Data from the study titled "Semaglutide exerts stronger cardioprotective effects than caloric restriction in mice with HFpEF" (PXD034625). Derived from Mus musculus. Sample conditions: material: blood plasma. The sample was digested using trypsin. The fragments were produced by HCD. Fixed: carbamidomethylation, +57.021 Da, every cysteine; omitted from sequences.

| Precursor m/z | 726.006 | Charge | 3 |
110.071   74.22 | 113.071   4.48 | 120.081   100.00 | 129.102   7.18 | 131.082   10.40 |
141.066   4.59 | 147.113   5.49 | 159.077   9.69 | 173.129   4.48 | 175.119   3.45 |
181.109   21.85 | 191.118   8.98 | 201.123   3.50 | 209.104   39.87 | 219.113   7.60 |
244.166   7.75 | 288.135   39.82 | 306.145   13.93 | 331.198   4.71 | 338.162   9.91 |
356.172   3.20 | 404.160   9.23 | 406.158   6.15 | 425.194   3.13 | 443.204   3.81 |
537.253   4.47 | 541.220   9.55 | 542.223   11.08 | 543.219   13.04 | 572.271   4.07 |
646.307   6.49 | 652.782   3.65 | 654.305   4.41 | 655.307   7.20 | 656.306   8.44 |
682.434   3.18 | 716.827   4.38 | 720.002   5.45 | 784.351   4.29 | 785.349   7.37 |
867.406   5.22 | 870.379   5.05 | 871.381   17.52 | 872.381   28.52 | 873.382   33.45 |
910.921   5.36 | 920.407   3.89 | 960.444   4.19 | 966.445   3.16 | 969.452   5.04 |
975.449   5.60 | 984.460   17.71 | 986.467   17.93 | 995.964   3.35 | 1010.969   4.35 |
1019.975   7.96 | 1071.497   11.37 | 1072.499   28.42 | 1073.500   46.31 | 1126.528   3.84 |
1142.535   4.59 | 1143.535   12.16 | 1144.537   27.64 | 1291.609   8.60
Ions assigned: y1+ (147.113), y2+ (244.166), y3+ (331.198), y7++ (425.194), y17++ (867.406), y18++ (910.921), y19++ (984.460), y20++ (1019.975), b2+ (209.104), b3+ (356.172), b4+ (443.204), y1-H2O+ (129.102), y19-H2O++ (975.449), y20-H2O++ (1010.969), b3-H2O+ (338.162), b14-H2O++ (655.307), a2+ (181.109), parent-H2O+++ (720.002), int. AS-CO (131.082), int. AS-H2O (141.066), int. AS (159.077), int. AF-CO (191.118), int. AF (219.113), int. AFS-H2O (288.135), int. AFS (306.145), immonium H (110.071), immonium F (120.081)
Proposed peptide: HAFSPVASVESASGETLHSPK with a calcium ion in place of two protons (+37.947 Da); the site is not settled (40%)
Neutral mass: 2174.996 Da